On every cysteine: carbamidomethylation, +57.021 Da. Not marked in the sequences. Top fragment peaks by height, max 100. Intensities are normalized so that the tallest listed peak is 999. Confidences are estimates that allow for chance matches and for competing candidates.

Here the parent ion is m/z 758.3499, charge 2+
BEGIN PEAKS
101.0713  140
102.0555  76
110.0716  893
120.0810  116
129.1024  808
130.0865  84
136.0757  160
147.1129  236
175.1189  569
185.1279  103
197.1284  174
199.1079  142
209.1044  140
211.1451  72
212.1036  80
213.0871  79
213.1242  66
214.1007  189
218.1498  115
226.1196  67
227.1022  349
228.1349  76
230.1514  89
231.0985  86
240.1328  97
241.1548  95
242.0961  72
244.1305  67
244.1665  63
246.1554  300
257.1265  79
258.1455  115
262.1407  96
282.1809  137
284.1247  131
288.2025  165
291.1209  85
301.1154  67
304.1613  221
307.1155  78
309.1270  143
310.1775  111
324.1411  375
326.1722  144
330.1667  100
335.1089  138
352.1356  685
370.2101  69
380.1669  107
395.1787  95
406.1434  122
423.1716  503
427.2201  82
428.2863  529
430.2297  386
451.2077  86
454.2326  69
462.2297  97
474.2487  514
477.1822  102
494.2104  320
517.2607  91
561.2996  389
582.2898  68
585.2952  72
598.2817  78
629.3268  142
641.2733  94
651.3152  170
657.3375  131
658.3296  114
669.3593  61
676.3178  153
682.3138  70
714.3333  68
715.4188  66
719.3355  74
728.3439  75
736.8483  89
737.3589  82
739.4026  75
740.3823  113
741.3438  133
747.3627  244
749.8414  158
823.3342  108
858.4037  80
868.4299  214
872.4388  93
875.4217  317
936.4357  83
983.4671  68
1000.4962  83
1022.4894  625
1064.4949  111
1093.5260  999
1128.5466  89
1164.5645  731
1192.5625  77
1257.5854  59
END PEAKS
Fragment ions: y1 +R = 175.1189 | y2 +A = 246.1554 | y4 +SE = 462.2297 | y5 +V = 561.2996 | y7 +AD = 747.3627 | y8 +Q = 875.4217 | y9 +F = 1022.4894 | y10 +A = 1093.5260 | y11 +A = 1164.5645 | y12(2+) +H = 651.3152 | b3 +(carb)-GNH = 352.1356 | b4 +A = 423.1716 | b5 +A = 494.2104 | b6 +F = 641.2733 | b3-NH3 = 335.1089 | b4-NH3 = 406.1434 | b5-NH3 = 477.1822 | a3 = 324.1411 | a4 = 395.1787 | prec-NH3(2+) = 749.8414 | internal-HA = 209.1044 | Q immonium = 101.0713 | E immonium = 102.0555 | H immonium = 110.0716 | F immonium = 120.0810
Best candidate: (carb)-GNHAAFQADVSEAR, confident
Molecular formula: C62H94N22O23
Monoisotopic mass: 1514.6862 Da
Precursor error: -0.6 ppm
Explained intensity: 46%
Cleavages seen: 10 of 13
Protein: (3R)-3-hydroxyacyl-CoA dehydrogenase (HSD17B8, Q92506)
Protein positions: 67-80
Residues whose order the peaks leave open: G1-N2, A8-D9, S11-E12

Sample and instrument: Sampled organism(s): Homo sapiens. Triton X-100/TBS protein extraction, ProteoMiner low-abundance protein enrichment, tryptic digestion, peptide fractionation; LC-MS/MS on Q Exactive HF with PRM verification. Recorded for this sample: material: liver tissue; method: LC-MS/MS, Q Exactive HF. Enzyme: trypsin. Fragmented using HCD.